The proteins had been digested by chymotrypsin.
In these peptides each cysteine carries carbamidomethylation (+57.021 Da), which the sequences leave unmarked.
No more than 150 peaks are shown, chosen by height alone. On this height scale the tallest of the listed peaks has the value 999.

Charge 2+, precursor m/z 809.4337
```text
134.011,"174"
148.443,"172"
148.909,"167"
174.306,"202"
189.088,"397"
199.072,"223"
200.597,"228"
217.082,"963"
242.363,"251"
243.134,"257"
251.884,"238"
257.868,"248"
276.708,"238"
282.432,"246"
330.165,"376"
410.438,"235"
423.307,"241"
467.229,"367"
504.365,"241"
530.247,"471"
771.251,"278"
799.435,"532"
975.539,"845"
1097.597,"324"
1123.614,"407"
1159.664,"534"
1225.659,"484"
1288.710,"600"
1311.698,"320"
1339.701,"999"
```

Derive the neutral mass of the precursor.
(m/z − 1.00728) × 2 = 1616.853 Da.

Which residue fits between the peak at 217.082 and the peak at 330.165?
Here the gap is 113.083, a match for leucine or isoleucine (L/I) with its residue mass of 113.084.

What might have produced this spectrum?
{"SEIEAIRIGQAGNLF": "99%"}

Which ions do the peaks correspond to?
{"189.088": "a2", "199.072": "b2-H2O", "217.082": "b2", "243.134": "int. EI", "330.165": "b3", "530.247": "b5", "799.435": "b7", "975.539": "y9", "1097.597": "b10", "1159.664": "y11", "1225.659": "b12", "1288.710": "y12", "1311.698": "a13", "1339.701": "b13"}

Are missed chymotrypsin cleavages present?
1 in total, after L14.

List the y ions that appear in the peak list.
y9, y11 and y12.